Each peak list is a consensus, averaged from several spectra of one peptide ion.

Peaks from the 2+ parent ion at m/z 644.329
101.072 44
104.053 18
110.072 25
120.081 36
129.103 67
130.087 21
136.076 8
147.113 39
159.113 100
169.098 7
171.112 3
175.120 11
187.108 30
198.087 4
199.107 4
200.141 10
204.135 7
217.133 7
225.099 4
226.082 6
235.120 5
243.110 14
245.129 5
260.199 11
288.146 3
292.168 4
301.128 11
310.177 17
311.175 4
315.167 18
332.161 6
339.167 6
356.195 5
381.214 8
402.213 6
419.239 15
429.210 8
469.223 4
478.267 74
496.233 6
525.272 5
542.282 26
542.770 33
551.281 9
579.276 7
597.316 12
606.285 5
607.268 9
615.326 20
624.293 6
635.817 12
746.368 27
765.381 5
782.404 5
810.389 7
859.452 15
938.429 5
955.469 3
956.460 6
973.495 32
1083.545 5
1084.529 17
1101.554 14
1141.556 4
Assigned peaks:
  147.113 y1 +K
  310.177 y2 +Y
  381.214 y3 +A
  478.267 y4 +P
  615.326 y5 +H
  746.368 y6 +M
  859.452 y7 +L
  973.495 y8 +N
  1101.554 y9 +Q
  551.281 y9 2+
  187.108 b2 +SV
  315.167 b3 +Q
  429.210 b4 +N
  810.389 b7 +LMH
  1141.556 b10 +PAY
  129.103 y1-H2O
  130.087 y1-NH3
  292.168 y2-H2O
  956.460 y8-NH3
  1084.529 y9-NH3
  542.770 y9-NH3 2+
  169.098 b2-H2O
  525.272 b5-NH3
  159.113 a2
  782.404 a7
  635.817 prec-NH3 2+
  217.133 internal-LM-CO
  235.120 internal-HP
  243.110 internal-QN
  245.129 internal-LM
  332.161 internal-PAY
  356.195 internal-QNL
  469.223 internal-HPAY
  496.233 internal-NLMH
  101.072 immonium Q
  104.053 immonium M
  110.072 immonium H
  136.076 immonium Y
  311.175 y2 isotope
Match: SVQNLMHPAYK - confident, 99%
Monoisotopic mass: 1286.6441 Da; Share of listed intensity explained: 78%; Backbone bonds with an ion: 9 of 10

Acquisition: Species sampled: Escherichia coli. The fragments were produced by HCD.